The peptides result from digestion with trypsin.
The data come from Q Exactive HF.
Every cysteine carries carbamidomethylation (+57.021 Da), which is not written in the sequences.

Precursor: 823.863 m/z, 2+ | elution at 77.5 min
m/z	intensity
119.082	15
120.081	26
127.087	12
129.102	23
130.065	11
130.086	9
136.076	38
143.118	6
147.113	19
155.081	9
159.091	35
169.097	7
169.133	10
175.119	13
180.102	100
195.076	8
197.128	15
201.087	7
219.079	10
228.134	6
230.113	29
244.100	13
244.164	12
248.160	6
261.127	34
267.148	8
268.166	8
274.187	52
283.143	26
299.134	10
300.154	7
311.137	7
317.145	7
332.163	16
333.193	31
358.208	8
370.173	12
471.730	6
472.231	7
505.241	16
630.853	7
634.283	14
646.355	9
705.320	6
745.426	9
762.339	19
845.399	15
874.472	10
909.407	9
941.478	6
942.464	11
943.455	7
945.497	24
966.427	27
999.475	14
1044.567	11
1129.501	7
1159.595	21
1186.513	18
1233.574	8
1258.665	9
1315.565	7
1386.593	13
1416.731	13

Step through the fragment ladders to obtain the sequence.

The precursor m/z of 823.863 at charge 2+ translates to a neutral mass of 1645.711 Da.

y ions in order from the C-terminus, measured from water plus a proton (19.018):
y1 147.113: +128.095 = K
y2 333.193: +186.080 = W
y4 505.241: +172.048 = a mass that would fit D + G
y5 634.283: +129.042 = E
y6 705.320: +71.037 = A
y7 762.339: +57.019 = G
y8 909.407: +147.068 = F
y9 966.427: +57.020 = G
y10 1129.501: +163.074 = Y
y11 1186.513: +57.012 = G
y12 1315.565: +129.052 = E
y13 1386.593: +71.028 = A
Last y ion to whole peptide (MH+): 260.13 = a mass that would fit L/I + M(+15.99), or P + Y

Take a proton (1.007) as the start and read the b series from the N-terminus:
b2 261.127: +260.120 = a mass that would fit L/I + M(+15.99), or P + Y
b3 332.163: +71.036 = A

Partial sequence: (260.120 Da)AEGYGFGAE(172.048 Da)WK.

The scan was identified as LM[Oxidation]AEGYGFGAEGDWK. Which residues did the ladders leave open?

260.120 = LM[Oxidation] (calculated 260.119)
172.048 = GD (calculated 172.048)
Total: 1645.708 Da calculated, 1645.711 Da from the precursor.

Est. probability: 99%
Annotation:
120.08,immonium F
129.10,y1-H2O
130.09,y1-NH3
136.08,immonium Y
147.11,y1
159.09,immonium W
197.13,b2-CH4SO
261.13,b2
268.17,b3-CH4SO
332.16,b3
333.19,y2
505.24,y4
634.28,y5
705.32,y6
762.34,y7
909.41,y8
966.43,y9
1129.50,y10
1186.51,y11
1315.57,y12
1386.59,y13